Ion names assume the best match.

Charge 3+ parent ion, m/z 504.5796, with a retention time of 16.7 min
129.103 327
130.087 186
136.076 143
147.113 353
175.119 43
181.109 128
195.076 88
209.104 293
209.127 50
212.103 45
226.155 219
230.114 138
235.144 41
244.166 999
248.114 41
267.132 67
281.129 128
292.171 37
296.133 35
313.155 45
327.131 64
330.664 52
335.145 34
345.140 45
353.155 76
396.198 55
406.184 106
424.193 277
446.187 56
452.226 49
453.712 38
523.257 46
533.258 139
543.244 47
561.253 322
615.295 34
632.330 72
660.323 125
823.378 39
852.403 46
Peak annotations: y1 +K = 147.113; y2 +P = 244.166; y7 = 852.403; b2 +HA = 209.104; b3 +S = 296.133; b4 +Q = 424.193; b5 +H = 561.253; b5 2+ = 281.129; b6 +V = 660.323; b6 2+ = 330.664; b7 +Y = 823.378; y1-H2O = 129.103; y1-NH3 = 130.087; y2-H2O = 226.155; b4-H2O = 406.184; b5-H2O = 543.244; b8-H2O 2+ = 453.712; a2 = 181.109; a4 = 396.198; a5 = 533.258; a6 = 632.330; int(TQ-H2O) = 212.103; int(TQ) = 230.114; int(QTD-H2O) = 327.131; int(SQH-H2O) = 335.145; int(QTD) = 345.140; int(SQH) = 353.155; int(TQTD) = 446.187; int(SQHV) = 452.226; imm. Y = 136.076
Candidate: HASQHVYTQTDPK (confidence 0.99)
Modified residues: none; Molecular formula: C65H98N20O22; Calculated mass: 1510.7165 Da; Explained intensity: 90%; Cleavages seen: 8 of 12; Source protein: 5'/3'-nucleotidase SurE (surE, B4F224); Precursor neutral mass: 1510.717 Da

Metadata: Organisms in this study: Candida albicans and Proteus mirabilis HI4320. Digestion was done with trypsin. Spectra were acquired on Q Exactive HF.